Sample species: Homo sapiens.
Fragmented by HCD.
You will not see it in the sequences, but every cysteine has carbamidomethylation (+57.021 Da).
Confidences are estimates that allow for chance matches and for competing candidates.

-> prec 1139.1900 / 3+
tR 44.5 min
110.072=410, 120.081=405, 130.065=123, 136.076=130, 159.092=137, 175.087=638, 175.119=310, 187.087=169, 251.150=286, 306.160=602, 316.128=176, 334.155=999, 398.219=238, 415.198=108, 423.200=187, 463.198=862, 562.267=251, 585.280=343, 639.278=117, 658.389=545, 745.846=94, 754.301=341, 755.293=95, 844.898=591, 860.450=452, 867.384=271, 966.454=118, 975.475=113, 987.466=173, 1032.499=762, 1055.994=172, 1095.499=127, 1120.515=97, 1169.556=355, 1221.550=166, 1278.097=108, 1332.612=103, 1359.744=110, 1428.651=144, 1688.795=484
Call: [Carbamyl]-GAKFWEVISDEHGIDPTGTYHGDSDLQLER (confidence 90%)
Theoretical neutral mass: 3414.5753 Da | Error: -7.9 ppm | Explained intensity: 77% | Backbone bonds with an ion: 14 of 29 | Measured neutral mass: 3414.548 Da | Order not fixed by the main ion series: G1-V7, S9-D10, G13-D15, P16-T17, G18-T19, S24-D25, L26-E29
Ions assigned:
110.072=410 = Imm-H, 120.081=405 = Imm-F, 130.065=123 = ?, 136.076=130 = Imm-Y, 159.092=137 = Imm-W, 175.087=638 = ?, 175.119=310 = y1, 187.087=169 = ?, 251.150=286 = ?, 306.160=602 = internal-FW-CO, 316.128=176 = internal-WE, 334.155=999 = internal-FW, 398.219=238 = ?, 415.198=108 = internal-WEV, 423.200=187 = internal-HGID, 463.198=862 = internal-FWE, 562.267=251 = internal-FWEV, 585.280=343 = y10 2+, 639.278=117 = ?, 658.389=545 = y5, 745.846=94 = y13 2+, 754.301=341 = ?, 755.293=95 = ?, 844.898=591 = y15 2+, 860.450=452 = y7, 867.384=271 = ?, 966.454=118 = ?, 975.475=113 = y8, 987.466=173 = y18 2+, 1032.499=762 = y9, 1055.994=172 = y19 2+, 1095.499=127 = ?, 1120.515=97 = y20 2+, 1169.556=355 = y10, 1221.550=166 = y22 2+, 1278.097=108 = y23 2+, 1332.612=103 = y11, 1359.744=110 = ?, 1428.651=144 = ?, 1688.795=484 = y15